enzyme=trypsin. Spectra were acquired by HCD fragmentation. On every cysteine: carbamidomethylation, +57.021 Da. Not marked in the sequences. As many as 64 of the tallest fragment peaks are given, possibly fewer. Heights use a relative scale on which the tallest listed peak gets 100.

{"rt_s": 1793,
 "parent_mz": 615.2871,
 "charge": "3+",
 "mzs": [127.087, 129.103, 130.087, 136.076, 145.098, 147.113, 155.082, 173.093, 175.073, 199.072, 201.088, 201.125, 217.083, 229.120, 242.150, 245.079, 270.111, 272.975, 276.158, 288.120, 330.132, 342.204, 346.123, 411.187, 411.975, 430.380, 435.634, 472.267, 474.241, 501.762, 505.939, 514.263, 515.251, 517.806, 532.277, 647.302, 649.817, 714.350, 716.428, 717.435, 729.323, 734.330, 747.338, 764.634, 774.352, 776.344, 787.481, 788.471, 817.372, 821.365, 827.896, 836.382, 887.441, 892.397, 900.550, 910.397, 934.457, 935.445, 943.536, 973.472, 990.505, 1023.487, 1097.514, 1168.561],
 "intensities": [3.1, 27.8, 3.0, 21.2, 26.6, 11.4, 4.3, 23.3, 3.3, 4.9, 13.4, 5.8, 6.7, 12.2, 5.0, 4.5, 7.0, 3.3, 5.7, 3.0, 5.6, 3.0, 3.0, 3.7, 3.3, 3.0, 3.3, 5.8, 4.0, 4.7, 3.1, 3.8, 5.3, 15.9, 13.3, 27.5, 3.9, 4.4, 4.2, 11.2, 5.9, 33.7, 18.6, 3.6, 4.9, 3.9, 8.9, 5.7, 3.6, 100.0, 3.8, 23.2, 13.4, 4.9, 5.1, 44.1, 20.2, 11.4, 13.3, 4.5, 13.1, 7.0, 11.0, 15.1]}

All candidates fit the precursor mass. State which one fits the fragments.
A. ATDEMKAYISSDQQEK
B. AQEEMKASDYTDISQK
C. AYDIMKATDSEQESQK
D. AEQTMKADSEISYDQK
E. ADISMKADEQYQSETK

Select A (ATDEMKAYISSDQQEK). Matched b and y fragment ions: 17 for A, 1 for B, 1 for C, 2 for D and 3 for E.

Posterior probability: 99%
Peaks accounted for: 147.11 = y1 | 276.16 = y2 | 532.28 = y4 | 647.30 = y5 | 734.33 = y6 | 821.37 = y7 | 411.19 = y7 2+ | 934.46 = y8 | 1097.51 = y9 | 1168.56 = y10 | 714.35 = y12 2+ | 836.38 = y14 2+ | 173.09 = b2 | 288.12 = b3 | 747.34 = b7 | 910.40 = b8 | 1023.49 = b9 | 129.10 = y1-H2O | 130.09 = y1-NH3 | 514.26 = y4-H2O | 515.25 = y4-NH3 | 155.08 = b2-H2O | 270.11 = b3-H2O | 729.32 = b7-H2O | 892.40 = b8-H2O | 776.34 = b14-NH3 2+ | 145.10 = a2 | 175.07 = int. SS | 199.07 = int. TD-H2O | 201.13 = int. IS | 217.08 = int. TD | 245.08 = int. DE | 346.12 = int. TDE | 136.08 = immonium Y